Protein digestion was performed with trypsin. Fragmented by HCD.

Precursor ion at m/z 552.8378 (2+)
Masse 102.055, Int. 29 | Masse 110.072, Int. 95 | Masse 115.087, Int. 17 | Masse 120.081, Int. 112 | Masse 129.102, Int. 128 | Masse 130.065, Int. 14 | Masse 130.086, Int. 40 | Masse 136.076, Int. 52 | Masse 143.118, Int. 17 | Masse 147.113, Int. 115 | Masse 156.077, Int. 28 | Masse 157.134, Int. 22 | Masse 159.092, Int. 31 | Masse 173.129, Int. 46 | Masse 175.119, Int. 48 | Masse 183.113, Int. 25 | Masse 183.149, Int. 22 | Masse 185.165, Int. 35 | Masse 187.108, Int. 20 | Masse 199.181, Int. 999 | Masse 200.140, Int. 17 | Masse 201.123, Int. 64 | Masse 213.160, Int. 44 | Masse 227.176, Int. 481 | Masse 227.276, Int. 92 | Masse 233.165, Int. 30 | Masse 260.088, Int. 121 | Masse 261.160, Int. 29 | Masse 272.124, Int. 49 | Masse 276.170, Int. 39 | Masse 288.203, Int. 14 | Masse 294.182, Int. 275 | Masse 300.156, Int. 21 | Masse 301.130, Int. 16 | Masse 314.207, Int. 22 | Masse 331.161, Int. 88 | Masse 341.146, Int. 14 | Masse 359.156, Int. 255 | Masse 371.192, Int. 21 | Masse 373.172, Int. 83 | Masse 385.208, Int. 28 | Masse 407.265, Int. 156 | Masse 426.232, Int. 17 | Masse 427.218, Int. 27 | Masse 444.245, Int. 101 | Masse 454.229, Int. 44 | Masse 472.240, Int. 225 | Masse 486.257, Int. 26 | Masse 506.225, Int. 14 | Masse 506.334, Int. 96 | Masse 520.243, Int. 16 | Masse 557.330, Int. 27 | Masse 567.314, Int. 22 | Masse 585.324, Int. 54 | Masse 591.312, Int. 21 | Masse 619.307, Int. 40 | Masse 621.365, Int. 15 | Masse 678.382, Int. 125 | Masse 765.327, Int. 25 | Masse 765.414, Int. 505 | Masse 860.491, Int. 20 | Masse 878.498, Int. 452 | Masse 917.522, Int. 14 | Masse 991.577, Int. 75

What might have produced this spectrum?
LLISGDVIFK (99%)

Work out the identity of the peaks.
{"y1": 147.11, "y2": 294.18, "y3": 407.27, "y4": 506.33, "y5": 621.37, "y6": 678.38, "y7": 765.41, "y8": 878.50, "y9": 991.58, "b2": 227.18, "y1-H2O": 129.10, "y1-NH3": 130.09, "y2-H2O": 276.17, "y8-H2O": 860.49, "a2": 199.18, "internal-IS-CO": 173.13, "internal-IS-H2O": 183.11, "internal-VI-CO": 185.17, "internal-IS": 201.12, "internal-VI": 213.16, "internal-IF-CO": 233.17, "internal-SGD": 260.09, "internal-IF": 261.16, "internal-GDV": 272.12, "internal-LIS": 314.21, "internal-SGDV": 359.16, "internal-ISGD": 373.17, "internal-GDVI": 385.21, "imm. F": 120.08}

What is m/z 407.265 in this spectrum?
At m/z 407.265 the ion is y3, which denotes the last 3 residues (IFK), charge 1+.

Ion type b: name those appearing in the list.
b2.

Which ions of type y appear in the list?
y1, y2, y3, y4, y5, y6, y7, y8 and y9.

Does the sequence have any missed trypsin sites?
No missed sites.